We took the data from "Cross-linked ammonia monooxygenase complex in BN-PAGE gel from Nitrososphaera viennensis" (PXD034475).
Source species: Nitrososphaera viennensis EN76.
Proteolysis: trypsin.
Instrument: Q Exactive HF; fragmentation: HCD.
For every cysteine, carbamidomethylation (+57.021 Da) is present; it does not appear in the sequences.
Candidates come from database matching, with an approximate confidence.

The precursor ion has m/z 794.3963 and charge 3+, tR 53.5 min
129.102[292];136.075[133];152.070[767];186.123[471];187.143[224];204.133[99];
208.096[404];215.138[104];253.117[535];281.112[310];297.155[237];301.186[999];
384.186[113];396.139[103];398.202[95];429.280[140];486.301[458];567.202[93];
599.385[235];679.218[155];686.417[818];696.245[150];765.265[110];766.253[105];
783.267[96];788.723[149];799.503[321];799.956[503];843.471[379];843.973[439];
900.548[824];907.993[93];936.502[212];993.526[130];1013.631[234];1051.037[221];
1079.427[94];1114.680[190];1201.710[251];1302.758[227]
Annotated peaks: nothing assigned
Assignment: unidentified